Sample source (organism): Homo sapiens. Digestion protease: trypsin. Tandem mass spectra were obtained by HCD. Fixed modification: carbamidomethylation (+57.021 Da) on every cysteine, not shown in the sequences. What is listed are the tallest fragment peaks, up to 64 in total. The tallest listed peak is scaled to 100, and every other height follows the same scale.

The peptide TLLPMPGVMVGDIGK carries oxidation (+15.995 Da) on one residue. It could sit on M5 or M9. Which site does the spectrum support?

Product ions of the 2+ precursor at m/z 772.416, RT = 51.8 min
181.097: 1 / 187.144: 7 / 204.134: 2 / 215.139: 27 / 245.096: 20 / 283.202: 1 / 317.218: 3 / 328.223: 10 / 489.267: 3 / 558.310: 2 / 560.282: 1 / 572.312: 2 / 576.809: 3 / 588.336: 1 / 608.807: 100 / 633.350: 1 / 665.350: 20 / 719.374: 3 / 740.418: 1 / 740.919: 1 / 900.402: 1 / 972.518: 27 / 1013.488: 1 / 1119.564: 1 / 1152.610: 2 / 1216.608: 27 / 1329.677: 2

Supporting ion data: b5 at 572.312, y7 at 719.374 and y10 at 972.518. Fit: M5, not M9. The site is M5, and the peptide is written TLLPM[+15.9949]PGVMVGDIGK.

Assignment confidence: confident
Peak annotations: 187.144: a2, 204.134: y2, 215.139: b2, 245.096: internal-PM[+15.9949], 317.218: y3, 328.223: b3, 489.267: y5, 560.282: y11++, 572.312: b5, 576.809: y12-CH4SO++, 588.336: y6, 608.807: y12++, 633.350: y13-CH4SO++, 665.350: y13++, 719.374: y7, 740.418: p-CH4SO++, 740.919: p-CH4SO++ iso1, 972.518: y10, 1119.564: y11, 1152.610: y12-CH4SO, 1216.608: y12